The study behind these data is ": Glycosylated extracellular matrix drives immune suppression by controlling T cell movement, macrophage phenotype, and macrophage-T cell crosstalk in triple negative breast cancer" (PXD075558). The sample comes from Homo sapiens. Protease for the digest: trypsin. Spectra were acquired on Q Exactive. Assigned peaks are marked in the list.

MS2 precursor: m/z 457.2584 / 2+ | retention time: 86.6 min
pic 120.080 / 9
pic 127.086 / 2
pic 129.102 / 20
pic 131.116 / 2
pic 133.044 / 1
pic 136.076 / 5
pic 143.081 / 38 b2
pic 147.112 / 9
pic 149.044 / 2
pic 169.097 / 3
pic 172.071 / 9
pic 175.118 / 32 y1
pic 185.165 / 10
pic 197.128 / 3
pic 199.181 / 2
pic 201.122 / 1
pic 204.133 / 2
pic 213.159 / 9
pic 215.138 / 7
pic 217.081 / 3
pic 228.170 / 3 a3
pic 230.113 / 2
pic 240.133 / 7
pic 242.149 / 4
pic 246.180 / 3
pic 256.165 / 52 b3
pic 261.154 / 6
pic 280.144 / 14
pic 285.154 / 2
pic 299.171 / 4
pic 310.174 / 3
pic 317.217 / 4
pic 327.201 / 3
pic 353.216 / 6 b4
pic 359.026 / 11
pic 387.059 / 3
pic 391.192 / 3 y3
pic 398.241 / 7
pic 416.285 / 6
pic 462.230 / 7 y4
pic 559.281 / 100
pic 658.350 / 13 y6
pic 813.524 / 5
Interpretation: AALPVASER
Estimated probability: 0.99
PTMs: none
Chemical formula: C39H68N12O13
Monoisotopic mass: 912.5029 Da
Error: -0.7 ppm
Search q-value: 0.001
Protein: Uncharacterized protein C9orf50 (C9orf50, Q5SZB4)